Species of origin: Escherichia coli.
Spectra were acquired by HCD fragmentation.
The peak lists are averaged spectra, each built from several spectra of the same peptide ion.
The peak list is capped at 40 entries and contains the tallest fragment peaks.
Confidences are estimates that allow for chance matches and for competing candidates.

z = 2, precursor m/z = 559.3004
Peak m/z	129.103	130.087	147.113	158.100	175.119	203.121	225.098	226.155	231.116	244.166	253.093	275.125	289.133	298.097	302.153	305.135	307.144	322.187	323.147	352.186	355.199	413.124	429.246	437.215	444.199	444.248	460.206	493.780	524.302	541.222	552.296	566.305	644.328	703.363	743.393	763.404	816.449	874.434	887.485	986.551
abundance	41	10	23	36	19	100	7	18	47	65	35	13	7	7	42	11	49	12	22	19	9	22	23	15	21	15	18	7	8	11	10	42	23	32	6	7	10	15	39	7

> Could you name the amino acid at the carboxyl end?
Lysine (K).

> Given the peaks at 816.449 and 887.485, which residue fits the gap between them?
The gap equals 71.036 and corresponds to alanine (A), which has a residue mass of 71.037.

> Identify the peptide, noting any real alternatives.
{"MVALHHGQPK": "confident"}

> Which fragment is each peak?
a2	203.121
y2	244.166
b2	231.116
y5	566.305
b3	302.153
y1-H2O	129.103
y8	887.485
y6	703.363
y4	429.246
y1	147.113
int(HGQ)	323.147
y6++	352.186
y2-H2O	226.155
int(HHGQ)	460.206
b8	874.434
y8++	444.248
int(HH)	275.125
int(ALH)	322.187
y7	816.449
y1-NH3	130.087
b5	552.296
y3-NH3	355.199
a5	524.302
y9++	493.780
y9	986.551